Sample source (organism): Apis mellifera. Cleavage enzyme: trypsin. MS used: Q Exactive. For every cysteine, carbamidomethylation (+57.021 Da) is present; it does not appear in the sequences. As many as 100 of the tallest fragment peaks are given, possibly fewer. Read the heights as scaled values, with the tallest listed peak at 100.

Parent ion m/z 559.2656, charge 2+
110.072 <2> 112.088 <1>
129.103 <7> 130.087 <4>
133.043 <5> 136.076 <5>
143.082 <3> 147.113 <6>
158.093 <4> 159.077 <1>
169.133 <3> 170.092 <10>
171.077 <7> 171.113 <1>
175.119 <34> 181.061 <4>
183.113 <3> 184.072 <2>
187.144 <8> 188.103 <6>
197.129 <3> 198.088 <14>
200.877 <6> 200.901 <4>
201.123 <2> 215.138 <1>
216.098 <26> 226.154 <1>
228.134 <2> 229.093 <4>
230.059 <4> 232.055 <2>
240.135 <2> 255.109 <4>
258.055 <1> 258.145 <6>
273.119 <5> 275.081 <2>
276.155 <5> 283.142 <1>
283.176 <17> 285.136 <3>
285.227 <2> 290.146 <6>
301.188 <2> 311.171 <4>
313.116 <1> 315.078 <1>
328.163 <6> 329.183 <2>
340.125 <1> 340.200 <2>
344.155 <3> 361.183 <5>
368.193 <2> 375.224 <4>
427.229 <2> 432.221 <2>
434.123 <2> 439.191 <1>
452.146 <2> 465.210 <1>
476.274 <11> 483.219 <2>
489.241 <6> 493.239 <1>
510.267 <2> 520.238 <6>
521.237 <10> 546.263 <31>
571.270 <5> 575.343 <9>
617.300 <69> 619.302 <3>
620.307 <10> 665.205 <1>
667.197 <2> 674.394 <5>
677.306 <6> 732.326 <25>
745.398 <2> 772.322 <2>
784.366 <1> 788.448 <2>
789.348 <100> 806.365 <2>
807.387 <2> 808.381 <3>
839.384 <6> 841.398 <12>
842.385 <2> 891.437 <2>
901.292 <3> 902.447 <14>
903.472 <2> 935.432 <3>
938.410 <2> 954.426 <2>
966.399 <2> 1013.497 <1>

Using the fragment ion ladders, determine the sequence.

The 2+ precursor ion, m/z 559.2656, has neutral mass 1116.517 Da.

In the y series, reading runs from the C-terminus and begins at water plus a proton (19.018):
y1 175.119: +156.101 = R
y2 290.146: +115.027 = D
y3 361.183: +71.037 = A
y4 432.221: +71.038 = A
y5 489.241: +57.020 = G
y6 546.263: +57.022 = G
y7 617.300: +71.037 = A
y8 732.326: +115.026 = D
y9 789.348: +57.022 = G
MH+ exceeds the last y ion by 328.18, corresponding to a gap, left open

The b series is read from the N-terminus and starts from a proton (1.007):
b(n) 216.098: +215.091 = a mass that would fit N + T, or Q + S
b(n) 329.183: +113.085 = L/I

These singly charged ions give only part of the sequence: [215.091 Da]LGDAGGAADR. Leu and Ile weigh the same, so both are written L.

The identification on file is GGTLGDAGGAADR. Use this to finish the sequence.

The gap of 215.091 is GGT, calculated 215.091.
The whole peptide comes to 1116.516 Da, against 1116.517 measured.

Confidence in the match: 0.99
Ions assigned: 112.09 is immonium R-NH3 | 143.08 is int AA | 158.09 is y1-NH3 | 159.08 is int GT | 171.11 is int LG | 175.12 is y1 | 187.14 is int TL-CO | 188.10 is a3 | 197.13 is int TL-H2O | 198.09 is b3-H2O | 215.14 is int TL | 216.10 is b3 | 273.12 is y2-NH3 | 290.15 is y2 | 301.19 is a4 | 311.17 is b4-H2O | 329.18 is b4 | 344.16 is y3-NH3 | 361.18 is y3 | 368.19 is b5-H2O | 432.22 is y4 | 483.22 is b6-H2O | 489.24 is y5 | 493.24 is y11-H2O++ | 546.26 is y6 | 617.30 is y7 | 732.33 is y8 | 772.32 is y9-NH3 | 789.35 is y9